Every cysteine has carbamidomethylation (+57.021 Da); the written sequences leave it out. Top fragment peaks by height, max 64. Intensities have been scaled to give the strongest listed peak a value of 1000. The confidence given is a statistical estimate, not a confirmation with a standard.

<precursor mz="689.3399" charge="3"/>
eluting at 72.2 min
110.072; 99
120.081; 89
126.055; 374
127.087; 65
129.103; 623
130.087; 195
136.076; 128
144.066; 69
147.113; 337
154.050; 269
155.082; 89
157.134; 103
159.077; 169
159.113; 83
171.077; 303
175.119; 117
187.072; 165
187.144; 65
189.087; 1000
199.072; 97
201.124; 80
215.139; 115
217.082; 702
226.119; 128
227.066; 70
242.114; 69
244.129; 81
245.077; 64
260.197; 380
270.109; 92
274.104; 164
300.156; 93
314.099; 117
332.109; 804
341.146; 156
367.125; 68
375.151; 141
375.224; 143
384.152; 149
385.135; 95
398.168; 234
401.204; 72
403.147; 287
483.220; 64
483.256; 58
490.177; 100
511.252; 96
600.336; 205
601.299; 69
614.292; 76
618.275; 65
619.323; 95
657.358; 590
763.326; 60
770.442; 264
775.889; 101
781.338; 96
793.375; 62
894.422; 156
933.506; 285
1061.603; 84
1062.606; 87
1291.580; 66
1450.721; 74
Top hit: SEDAITGDTDKYLGPQDLK
ID confidence: near certain, 99%
Formula: C88H140N22O35 | Theoretical neutral mass: 2064.9851 Da | Cleavages seen: 12 of 18 | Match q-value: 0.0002 | Source protein: Ankyrin-3 (Ank3, G5E8K5) | Location: 873-891
Peak annotations:
- internal-GP-CO, 127.087
- y1-H2O, 129.103
- y1-NH3, 130.087
- imm(Y), 136.076
- y1, 147.113
- internal-GP, 155.082
- internal-TG, 159.077
- internal-DA, 187.072
- internal-IT-CO, 187.144
- a2, 189.087
- b2-H2O, 199.072
- internal-IT, 215.139
- b2, 217.082
- internal-PQ, 226.119
- internal-ED-H2O, 227.066
- internal-DK, 244.129
- internal-ED, 245.077
- y2, 260.197
- internal-TGD, 274.104
- internal-DAI, 300.156
- b3-H2O, 314.099
- b3, 332.109
- internal-PQD, 341.146
- a4, 375.151
- y3, 375.224
- b4-H2O, 385.135
- internal-GPQD, 398.168
- internal-DAIT, 401.204
- b4, 403.147
- y5, 600.336
- y6, 657.358
- y7, 770.442
- y14^2, 775.889
- y8, 933.506
- y9, 1061.603
- y9 isotope, 1062.606

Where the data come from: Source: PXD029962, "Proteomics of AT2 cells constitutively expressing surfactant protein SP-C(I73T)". The sample analysed here came from Mus musculus. The sample: strain: C57BL/6J; material: isolated lung alveolar type 2 cells; genotype: Sftpc I73T knock-in with Emc3 deletion in AT2 cells (I73T/CreERT;Emc3 flox/flox). Proteolysis: trypsin. The fragmentation method was HCD, and the measurements were made on Q Exactive HF.